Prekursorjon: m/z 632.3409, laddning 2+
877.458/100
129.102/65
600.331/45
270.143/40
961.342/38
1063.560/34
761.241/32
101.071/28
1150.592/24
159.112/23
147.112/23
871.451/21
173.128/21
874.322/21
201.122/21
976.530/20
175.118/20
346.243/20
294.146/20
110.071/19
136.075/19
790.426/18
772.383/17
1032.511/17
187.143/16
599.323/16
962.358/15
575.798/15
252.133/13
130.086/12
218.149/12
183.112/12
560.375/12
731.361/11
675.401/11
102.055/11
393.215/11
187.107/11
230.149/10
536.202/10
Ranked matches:
* LSSVSDDTIKAK | 99%
Modifications: none
Chemical formula: C53H94N14O21
Calculated monoisotopic mass: 1262.6718 Da
Explained intensity: 55%
Source protein: Acyl protein synthase/acyl-CoA reductase RfbN (VC_0251, Q9KV99)
Location: 82-93
Taxon: Vibrio cholerae
Order not fixed by the main ion series: T8-I9
Matched peaks:
- y8+, 877.458
- y1-H2O+, 129.102
- b3-H2O+, 270.143
- y10+, 1063.560
- y11+, 1150.592
- int(SV-CO), 159.112
- y1+, 147.112
- a2+, 173.128
- b2+, 201.122
- y9+, 976.530
- y3+, 346.243
- y7+, 790.426
- y11++, 575.798
- y1-NH3+, 130.086
- y2+, 218.149
- b2-H2O+, 183.112
- y5+, 560.375
- y6+, 675.401
- int(SV), 187.107

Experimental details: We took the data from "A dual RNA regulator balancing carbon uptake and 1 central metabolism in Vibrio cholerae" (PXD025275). The sample is from Vibrio cholerae O1 biovar El Tor str. N16961. Experimental condition: material: cell lysate immunoprecipitate; genotype: wild type with SPA-tagged vcdP over-expression plasmid; treatment: anti-FLAG pull-down; medium: LB; time: mid-log phase. The protein sample was treated with trypsin for digestion. Peptides were fragmented with HCD and the spectra were recorded on Q Exactive Plus.